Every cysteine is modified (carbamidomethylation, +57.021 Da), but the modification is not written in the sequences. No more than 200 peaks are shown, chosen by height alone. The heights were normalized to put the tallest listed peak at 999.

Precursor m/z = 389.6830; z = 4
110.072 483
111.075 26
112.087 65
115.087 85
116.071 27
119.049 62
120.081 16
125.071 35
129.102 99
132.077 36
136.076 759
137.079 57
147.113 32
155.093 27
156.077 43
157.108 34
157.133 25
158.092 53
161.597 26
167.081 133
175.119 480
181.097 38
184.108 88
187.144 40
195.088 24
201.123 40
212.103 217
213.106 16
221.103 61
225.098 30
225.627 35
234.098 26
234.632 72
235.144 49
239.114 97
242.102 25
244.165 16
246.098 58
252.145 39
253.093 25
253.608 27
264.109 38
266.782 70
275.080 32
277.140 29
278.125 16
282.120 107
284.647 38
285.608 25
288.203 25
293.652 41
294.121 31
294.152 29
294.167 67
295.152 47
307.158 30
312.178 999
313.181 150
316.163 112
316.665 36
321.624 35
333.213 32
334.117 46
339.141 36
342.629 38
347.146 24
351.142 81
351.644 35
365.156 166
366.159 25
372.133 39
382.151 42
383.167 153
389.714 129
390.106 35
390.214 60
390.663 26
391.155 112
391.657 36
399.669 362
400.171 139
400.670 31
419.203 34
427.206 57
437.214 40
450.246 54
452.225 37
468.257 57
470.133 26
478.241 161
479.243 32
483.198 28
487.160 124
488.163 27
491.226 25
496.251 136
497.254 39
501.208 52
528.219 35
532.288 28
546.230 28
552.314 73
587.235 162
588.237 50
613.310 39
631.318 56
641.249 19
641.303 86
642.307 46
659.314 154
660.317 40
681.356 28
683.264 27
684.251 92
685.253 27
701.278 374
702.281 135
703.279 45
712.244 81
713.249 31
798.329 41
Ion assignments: y1+ +R (175.119), y2+ +H (312.178), y3+ +D (427.206), y4+ +C (587.235), y4++ (294.121), y5+ +N (701.278), y5++ (351.142), y6+ +P (798.329), y6++ (399.669), y6+++ (266.782), b3+ +GSH (282.120), b4+ +T (383.167), b5+ +L (496.251), b6+ +Y (659.314), y1-H2O+ (157.108), y1-NH3+ (158.092), y2-H2O+ (294.167), y2-NH3+ (295.152), y4-NH3++ (285.608), y5-H2O+ (683.264), y5-NH3+ (684.251), y5-NH3++ (342.629), b3-H2O+ (264.109), b4-H2O+ (365.156), b5-H2O+ (478.241), b6-H2O+ (641.303), a5+ (468.257), a6+ (631.318), internal PN-CO (184.108), internal PN (212.103), internal HT-H2O (221.103), internal SH (225.098), internal HT (239.114), internal DH (253.093), internal NC (275.080), internal PNC (372.133), internal NCD (390.106), internal PNCD (487.160), immonium H (110.072), immonium R-NH3 (112.087), immonium Y (136.076), immonium H 13C (111.075), immonium Y 13C (137.079), internal PN 13C (213.106), y2+ 13C (313.181), y5++ 13C (351.644), b4-H2O+ 13C (366.159), y6++ 13C (400.171), y6++ 13C2 (400.670), b5-H2O+ 13C (479.243), internal PNCD 13C (488.163), b5+ 13C (497.254), y4+ 13C (588.237), b6-H2O+ 13C (642.307), b6+ 13C (660.317), y5-NH3+ 13C (685.253), y5+ 13C (702.281), y5+ 13C2 (703.279)
Assignment: GSHTLYVPNCDHR 99%
Chemical formula: C65H98N22O21S
Explained intensity: 72%
Cleavages seen: 10 of 12
Measured neutral mass: 1554.703 Da
Stretches of unproven order: G1-H3

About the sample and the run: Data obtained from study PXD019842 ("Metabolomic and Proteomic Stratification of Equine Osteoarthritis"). Sample source (organism): Equus caballus. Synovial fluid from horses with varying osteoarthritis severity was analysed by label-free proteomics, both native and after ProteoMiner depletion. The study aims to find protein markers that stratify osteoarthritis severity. Sample conditions: material: synovial fluid; extract: ProteoMiner depleted. Digestion: trypsin. Which instrument? Q Exactive.